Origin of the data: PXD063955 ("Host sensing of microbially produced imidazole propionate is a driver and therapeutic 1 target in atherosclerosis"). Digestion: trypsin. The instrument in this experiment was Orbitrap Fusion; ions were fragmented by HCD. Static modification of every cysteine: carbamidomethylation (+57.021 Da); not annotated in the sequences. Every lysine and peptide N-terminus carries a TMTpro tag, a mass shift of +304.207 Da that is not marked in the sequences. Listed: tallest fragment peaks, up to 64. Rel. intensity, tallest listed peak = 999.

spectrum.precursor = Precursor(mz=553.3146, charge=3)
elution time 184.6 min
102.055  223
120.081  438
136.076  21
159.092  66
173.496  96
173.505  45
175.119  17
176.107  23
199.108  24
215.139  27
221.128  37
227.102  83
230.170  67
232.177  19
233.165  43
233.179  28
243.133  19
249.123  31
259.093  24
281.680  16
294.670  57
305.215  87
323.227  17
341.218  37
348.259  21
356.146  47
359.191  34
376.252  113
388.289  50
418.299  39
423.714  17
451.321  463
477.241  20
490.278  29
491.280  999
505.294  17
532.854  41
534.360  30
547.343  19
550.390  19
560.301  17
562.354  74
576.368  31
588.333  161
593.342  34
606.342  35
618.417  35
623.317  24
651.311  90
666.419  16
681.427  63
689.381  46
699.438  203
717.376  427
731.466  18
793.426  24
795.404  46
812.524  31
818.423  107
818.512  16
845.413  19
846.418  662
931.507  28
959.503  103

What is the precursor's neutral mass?
Neutral mass: 1656.922 Da; formula: (m/z − 1.00728) × 3.

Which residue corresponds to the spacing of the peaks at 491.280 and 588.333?
The gap is 97.053, which matches proline (P), residue mass 97.053.

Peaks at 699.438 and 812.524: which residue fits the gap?
The gap is 113.086, which matches leucine or isoleucine (L/I), residue mass 113.084.

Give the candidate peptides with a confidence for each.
{"ADPEELFTK": "99%"}

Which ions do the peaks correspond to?
491.280: b2+, 846.418: b5+, 451.321: y1+, 120.081: imm(F), 717.376: b4+, 102.055: imm(E), 699.438: y3+, 588.333: b3+, 376.252: b1+, 818.423: a5+, 959.503: b6+, 305.215: whole tag, 227.102: internal-PE, 681.427: y3-H2O+, 356.146: internal-PEE, 689.381: a4+, 341.218: y3-H2O++, 221.128: internal-FT-CO, 812.524: y4+, 249.123: internal-FT, 534.360: y2-H2O+, 931.507: a6+, 215.139: internal-EL-CO, 199.108: internal-PE-CO, 259.093: internal-EE, 348.259: a1+, 243.133: internal-EL